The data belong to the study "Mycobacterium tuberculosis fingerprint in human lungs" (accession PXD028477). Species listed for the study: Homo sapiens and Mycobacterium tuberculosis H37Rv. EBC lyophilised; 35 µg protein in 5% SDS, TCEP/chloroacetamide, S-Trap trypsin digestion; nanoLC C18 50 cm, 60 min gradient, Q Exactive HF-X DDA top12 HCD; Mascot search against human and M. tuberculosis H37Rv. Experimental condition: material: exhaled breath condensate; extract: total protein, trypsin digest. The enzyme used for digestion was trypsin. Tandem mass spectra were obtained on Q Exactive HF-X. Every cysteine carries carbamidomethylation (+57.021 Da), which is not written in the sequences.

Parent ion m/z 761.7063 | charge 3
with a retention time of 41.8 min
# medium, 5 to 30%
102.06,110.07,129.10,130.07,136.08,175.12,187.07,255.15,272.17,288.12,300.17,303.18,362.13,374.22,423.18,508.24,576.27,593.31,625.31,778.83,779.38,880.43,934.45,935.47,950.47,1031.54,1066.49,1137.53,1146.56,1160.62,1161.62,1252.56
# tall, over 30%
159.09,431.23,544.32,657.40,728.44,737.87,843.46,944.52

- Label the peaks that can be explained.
  175.12 -> y1 +R; 303.18 -> y2 +Q; 374.22 -> y3 +A; 431.23 -> y4 +G; 544.32 -> y5 +I; 657.40 -> y6 +L; 728.44 -> y7 +A; 843.46 -> y8 +D; 944.52 -> y9 +T; 1031.54 -> y10 +S; 1146.56 -> y11 +D; 300.17 -> b2 +WL; 779.38 -> b7; 880.43 -> b8 +T; 1066.49 -> b10 +GE; 1137.53 -> b11 +A; 1252.56 -> b12 +D; 272.17 -> a2; 187.07 -> internal-GE; 288.12 -> internal-TGE; 102.06 -> E immonium; 110.07 -> H immonium; 159.09 -> W immonium

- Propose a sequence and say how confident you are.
  WLAEHAATGEADSTDALIGAQR
Posterior probability: 99%

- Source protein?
  Thioredoxin reductase (trxB, P9WHH1, Mycobacterium tuberculosis), residues 314 to 335.

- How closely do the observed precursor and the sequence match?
  The m/z should be 761.7049 in theory, so the error is +1.9 ppm.

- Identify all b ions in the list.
  b2, b7, b8, b10, b11 and b12.